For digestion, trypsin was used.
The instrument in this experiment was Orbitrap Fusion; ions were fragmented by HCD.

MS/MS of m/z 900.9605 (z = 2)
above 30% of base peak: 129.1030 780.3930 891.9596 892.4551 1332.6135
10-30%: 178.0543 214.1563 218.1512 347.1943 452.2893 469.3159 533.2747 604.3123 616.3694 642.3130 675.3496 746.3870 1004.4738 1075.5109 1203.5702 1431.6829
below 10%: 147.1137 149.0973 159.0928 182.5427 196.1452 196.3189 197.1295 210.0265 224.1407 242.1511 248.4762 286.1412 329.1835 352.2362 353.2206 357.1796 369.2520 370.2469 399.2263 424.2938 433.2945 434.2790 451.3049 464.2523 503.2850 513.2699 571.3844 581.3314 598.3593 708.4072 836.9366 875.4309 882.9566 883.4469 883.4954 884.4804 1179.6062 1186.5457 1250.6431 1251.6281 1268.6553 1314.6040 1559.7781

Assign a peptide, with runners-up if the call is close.
QLKVEQAEEAAAWEAK, 0.99

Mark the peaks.
147.1137 y1 +K, 218.1512 y2 +A, 347.1943 y3 +E, 533.2747 y4 +W, 604.3123 y5 +A, 675.3496 y6 +A, 746.3870 y7 +A, 875.4309 y8 +E, 1004.4738 y9 +E, 1075.5109 y10 +A, 1203.5702 y11 +Q, 1332.6135 y12 +E, 1431.6829 y13 +V, 1559.7781 y14 +K, 780.3930 y14^2+, 836.9366 y15^2+ +L, 242.1511 b2 +QL, 370.2469 b3 +K, 469.3159 b4 +V, 598.3593 b5 +E, 1268.6553 b12, 129.1030 y1-H2O, 329.1835 y3-H2O, 1186.5457 y11-NH3, 1314.6040 y12-H2O, 224.1407 b2-H2O, 352.2362 b3-H2O, 353.2206 b3-NH3, 451.3049 b4-H2O, 452.2893 b4-NH3, 581.3314 b5-NH3, 708.4072 b6-H2O, 1179.6062 b11-H2O, 1250.6431 b12-H2O, 1251.6281 b12-NH3, 214.1563 a2, 891.9596 precursor-H2O^2+, 892.4551 precursor-NH3^2+, 357.1796 VEQ internal, 159.0928 imm(W)

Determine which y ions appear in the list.
y1, y2, y3, y4, y5, y6, y7, y8, y9, y10, y11, y12, y13, y14 and y15.